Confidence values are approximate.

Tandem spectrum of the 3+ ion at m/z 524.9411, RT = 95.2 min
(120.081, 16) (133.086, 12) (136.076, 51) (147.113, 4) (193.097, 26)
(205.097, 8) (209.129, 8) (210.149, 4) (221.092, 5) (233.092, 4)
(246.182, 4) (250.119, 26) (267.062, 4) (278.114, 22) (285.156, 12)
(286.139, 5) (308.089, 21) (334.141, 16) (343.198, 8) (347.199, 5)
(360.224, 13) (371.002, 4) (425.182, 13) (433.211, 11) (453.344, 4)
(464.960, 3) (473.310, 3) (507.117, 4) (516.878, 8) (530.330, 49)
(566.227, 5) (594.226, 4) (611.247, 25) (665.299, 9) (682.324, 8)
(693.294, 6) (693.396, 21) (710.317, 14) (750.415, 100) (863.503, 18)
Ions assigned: 147.113 y1+ +K | 246.182 y2+ +V | 360.224 y3+ +N | 473.310 y4+ +L | 530.330 y5+ +G | 693.396 y6+ +Y | 347.199 y6++ | 750.415 y7+ +G | 863.503 y8+ +L | 278.114 b2+ +NY | 425.182 b3+ +F | 611.247 b5+ +GE | 710.317 b6+ +V | 343.198 y3-NH3+ | 594.226 b5-NH3+ | 693.294 b6-NH3+ | 250.119 a2+ | 682.324 a6+ | 193.097 internal GY-CO | 205.097 internal FG | 221.092 internal GY | 285.156 internal GLN | 286.139 internal GEV | 334.141 internal FGE | 433.211 internal FGEV | 120.081 F immonium | 136.076 Y immonium
Top hit: NYFGEVLGYGLNVK
Match confidence: 0.99
Competing matches: none
Mods: none | Chemical formula: C74H109N17O21 | Matched intensity: 84% | Bond coverage: 11 of 13 | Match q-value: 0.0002 | Neutral mass: 1571.801 Da | Residues the ladder does not order: N1-Y2, G4-E5

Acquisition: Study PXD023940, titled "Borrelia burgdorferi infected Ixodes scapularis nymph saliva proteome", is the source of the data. Sample details: organism: Ixodes scapularis; material: saliva. Enzyme: trypsin. Data were collected on Q Exactive.